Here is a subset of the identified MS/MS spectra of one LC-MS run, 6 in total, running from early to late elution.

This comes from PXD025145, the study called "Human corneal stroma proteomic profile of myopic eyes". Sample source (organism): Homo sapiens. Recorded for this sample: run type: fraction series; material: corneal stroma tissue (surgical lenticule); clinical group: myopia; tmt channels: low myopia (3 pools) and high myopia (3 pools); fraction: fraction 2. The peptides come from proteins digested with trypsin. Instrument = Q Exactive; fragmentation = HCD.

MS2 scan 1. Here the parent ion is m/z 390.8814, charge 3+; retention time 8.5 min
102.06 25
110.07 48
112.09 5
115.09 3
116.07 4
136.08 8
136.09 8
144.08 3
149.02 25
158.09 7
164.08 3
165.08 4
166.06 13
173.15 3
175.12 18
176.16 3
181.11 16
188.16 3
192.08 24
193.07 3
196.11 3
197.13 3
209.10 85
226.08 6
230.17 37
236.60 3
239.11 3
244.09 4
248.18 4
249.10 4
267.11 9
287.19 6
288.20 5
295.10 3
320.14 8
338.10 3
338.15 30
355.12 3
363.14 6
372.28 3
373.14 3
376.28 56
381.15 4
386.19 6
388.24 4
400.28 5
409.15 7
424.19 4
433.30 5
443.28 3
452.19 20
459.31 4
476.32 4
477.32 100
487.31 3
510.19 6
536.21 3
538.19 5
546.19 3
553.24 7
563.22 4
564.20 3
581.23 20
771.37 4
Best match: AHENEITK[TMT6plex] (confident)
Peaks accounted for: [(102.06, "imm(E)"), (110.07, "imm(H)"), (181.11, "a2"), (209.10, "b2"), (226.08, "internal EN-18"), (230.17, "cleaved tag"), (239.11, "internal HE-28"), (244.09, "internal EN"), (249.10, "internal HE-18"), (267.11, "internal HE"), (287.19, "y3-17^2"), (320.14, "b3-18"), (338.15, "b3"), (355.12, "internal ENE-18"), (363.14, "internal HEN-18"), (373.14, "internal ENE"), (376.28, "y1"), (381.15, "internal HEN"), (424.19, "a4"), (452.19, "b4"), (459.31, "y2-18"), (477.32, "y2"), (510.19, "internal HENE"), (553.24, "a5"), (563.22, "b5-18"), (564.20, "b5-17"), (581.23, "b5")]

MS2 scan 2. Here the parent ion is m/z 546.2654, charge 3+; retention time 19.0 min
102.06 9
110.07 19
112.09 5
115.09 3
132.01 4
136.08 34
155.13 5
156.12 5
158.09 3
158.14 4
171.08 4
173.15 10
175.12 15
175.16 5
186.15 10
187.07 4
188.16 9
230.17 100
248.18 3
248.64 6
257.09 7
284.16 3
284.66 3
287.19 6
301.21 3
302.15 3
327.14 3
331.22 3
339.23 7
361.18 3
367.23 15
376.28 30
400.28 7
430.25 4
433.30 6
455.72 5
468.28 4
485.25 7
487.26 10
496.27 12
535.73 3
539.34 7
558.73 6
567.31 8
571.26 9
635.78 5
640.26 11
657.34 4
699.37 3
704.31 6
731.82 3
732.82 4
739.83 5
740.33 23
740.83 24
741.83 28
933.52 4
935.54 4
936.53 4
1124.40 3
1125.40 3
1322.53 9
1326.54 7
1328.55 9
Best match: [TMT6plex]-HEAYGEC[Carbamidomethyl]YK[TMT6plex] with a sodium ion in place of a proton (+21.982 Da) (unlocalised) (probable)
Peaks accounted for: [(102.06, "imm(E)"), (110.07, "imm(H)"), (136.08, "imm(Y)"), (230.17, "cleaved tag"), (248.64, "b2^2"), (284.16, "b3^2"), (339.23, "a1"), (367.23, "b1"), (376.28, "y1"), (468.28, "a2"), (496.27, "b2"), (539.34, "y2"), (567.31, "b3"), (571.26, "y7^2"), (635.78, "y8^2"), (699.37, "y3")]

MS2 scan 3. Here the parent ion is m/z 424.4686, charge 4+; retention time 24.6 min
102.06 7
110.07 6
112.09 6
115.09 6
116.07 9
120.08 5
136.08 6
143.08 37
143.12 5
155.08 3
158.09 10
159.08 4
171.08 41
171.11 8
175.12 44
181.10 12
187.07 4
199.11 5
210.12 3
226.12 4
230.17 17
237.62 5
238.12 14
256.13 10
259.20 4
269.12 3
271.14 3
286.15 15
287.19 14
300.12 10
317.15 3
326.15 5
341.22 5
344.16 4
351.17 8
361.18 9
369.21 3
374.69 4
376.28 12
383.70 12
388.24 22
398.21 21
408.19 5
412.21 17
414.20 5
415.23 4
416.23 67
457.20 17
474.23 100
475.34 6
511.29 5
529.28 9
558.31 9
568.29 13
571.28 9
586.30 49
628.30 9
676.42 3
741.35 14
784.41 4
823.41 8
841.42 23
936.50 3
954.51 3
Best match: [TMT6plex]-GEP[Oxidation]GPTGLP[Oxidation]GPP[Oxidation]GER (probable)
Peaks accounted for: [(102.06, "imm(E)"), (112.09, "imm(R-17)"), (143.08, "internal P[Oxidation]G-28"), (143.12, "internal GL-28"), (155.08, "internal GP"), (158.09, "y1-17"), (159.08, "internal TG"), (171.08, "internal P[Oxidation]G"), (171.11, "internal GL"), (175.12, "y1"), (181.10, "y3^2"), (187.07, "internal GE"), (199.11, "internal PT"), (230.17, "cleaved tag"), (237.62, "y4^2"), (238.12, "internal GPT-18"), (256.13, "internal GPT"), (259.20, "a1"), (286.15, "y5^2"), (287.19, "b1"), (300.12, "internal EP[Oxidation]G"), (344.16, "y3-17"), (361.18, "y3"), (369.21, "internal PTGL"), (388.24, "a2"), (416.23, "b2"), (457.20, "y4-17"), (474.23, "y4"), (529.28, "b3"), (558.31, "a4"), (568.29, "b4-18"), (571.28, "y5"), (586.30, "b4"), (628.30, "y6"), (741.35, "y7"), (784.41, "b6"), (823.41, "b7-18"), (841.42, "b7"), (936.50, "b8-18"), (954.51, "b8")]

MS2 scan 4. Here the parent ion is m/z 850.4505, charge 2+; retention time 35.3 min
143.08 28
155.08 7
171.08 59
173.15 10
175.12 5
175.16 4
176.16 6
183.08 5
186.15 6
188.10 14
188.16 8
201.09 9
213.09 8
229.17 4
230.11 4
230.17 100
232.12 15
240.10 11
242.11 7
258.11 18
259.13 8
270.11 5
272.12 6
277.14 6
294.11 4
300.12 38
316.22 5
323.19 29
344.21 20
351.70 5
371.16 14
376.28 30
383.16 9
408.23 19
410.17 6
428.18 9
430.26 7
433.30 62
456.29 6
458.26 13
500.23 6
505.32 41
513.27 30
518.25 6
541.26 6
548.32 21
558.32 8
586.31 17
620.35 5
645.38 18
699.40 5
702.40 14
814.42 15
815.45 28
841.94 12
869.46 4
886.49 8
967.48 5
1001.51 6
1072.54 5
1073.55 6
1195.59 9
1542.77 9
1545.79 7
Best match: [TMT6plex]-NNQIDH[Oxidation]IDEK[TMT6plex] (probable)
Peaks accounted for: [(230.17, "cleaved tag"), (316.22, "a1"), (344.21, "b1"), (376.28, "y1"), (430.26, "a2"), (458.26, "b2"), (505.32, "y2"), (558.32, "a3"), (586.31, "b3"), (620.35, "y3"), (699.40, "b4"), (814.42, "b5"), (841.94, "p-17^2"), (869.46, "y5-17"), (886.49, "y5"), (967.48, "b6"), (1001.51, "y6"), (1195.59, "b8")]

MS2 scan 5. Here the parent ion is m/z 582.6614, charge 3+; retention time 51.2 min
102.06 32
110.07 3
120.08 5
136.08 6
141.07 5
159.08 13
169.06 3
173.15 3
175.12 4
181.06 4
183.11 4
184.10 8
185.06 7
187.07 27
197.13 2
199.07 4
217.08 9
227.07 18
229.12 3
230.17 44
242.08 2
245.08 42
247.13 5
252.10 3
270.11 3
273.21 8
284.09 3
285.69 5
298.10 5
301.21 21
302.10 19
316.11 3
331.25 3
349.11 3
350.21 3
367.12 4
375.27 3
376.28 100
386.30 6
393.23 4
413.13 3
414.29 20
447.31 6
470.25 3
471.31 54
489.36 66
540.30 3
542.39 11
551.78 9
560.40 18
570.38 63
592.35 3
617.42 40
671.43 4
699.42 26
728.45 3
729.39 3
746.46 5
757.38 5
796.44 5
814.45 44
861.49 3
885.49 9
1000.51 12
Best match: [TMT6plex]-AIGVEDADEGALK[TMT6plex] (confident)
Peaks accounted for: [(102.06, "imm(E)"), (159.08, "internal DA-28"), (187.07, "internal DA"), (217.08, "internal ED-28"), (227.07, "internal ED-18"), (229.12, "internal VE"), (230.17, "cleaved tag"), (245.08, "internal ED"), (273.21, "a1"), (298.10, "internal EDA-18"), (301.21, "b1"), (302.10, "internal DAD"), (316.11, "internal EDA"), (376.28, "y1"), (386.30, "a2"), (414.29, "b2"), (471.31, "b3"), (489.36, "y2"), (542.39, "y3-18"), (560.40, "y3"), (570.38, "b4"), (617.42, "y4"), (671.43, "a5"), (699.42, "b5"), (728.45, "y5-18"), (746.46, "y5"), (796.44, "b6-18"), (814.45, "b6"), (861.49, "y6"), (885.49, "b7"), (1000.51, "b8")]

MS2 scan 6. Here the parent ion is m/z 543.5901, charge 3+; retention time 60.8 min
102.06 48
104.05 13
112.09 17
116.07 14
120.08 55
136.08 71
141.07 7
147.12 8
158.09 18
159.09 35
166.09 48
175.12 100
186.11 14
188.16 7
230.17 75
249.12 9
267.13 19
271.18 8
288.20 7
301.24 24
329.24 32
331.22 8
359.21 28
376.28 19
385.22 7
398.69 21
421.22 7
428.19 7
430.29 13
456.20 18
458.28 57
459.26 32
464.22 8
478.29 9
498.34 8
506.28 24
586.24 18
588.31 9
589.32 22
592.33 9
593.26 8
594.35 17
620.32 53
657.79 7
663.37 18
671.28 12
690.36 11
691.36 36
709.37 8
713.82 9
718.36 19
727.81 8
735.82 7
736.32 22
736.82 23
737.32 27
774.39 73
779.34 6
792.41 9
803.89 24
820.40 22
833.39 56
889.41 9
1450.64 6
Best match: [TMT6plex]-VEMEDWEGNLR + a sodium ion in place of a proton (+21.982 Da) (site open) (probable)
Peaks accounted for: [(102.06, "imm(E)"), (104.05, "imm(M)"), (112.09, "imm(R-17)"), (158.09, "y1-17"), (159.09, "imm(W)"), (175.12, "y1"), (230.17, "cleaved tag"), (271.18, "y2-17"), (288.20, "y2"), (301.24, "a1"), (329.24, "b1"), (385.22, "y3-17"), (398.69, "y6^2"), (430.29, "a2"), (456.20, "y7^2"), (458.28, "b2"), (459.26, "y4"), (586.24, "y9^2"), (589.32, "b3"), (593.26, "y5-17"), (690.36, "a4"), (718.36, "b4"), (779.34, "y6-17"), (833.39, "b5")]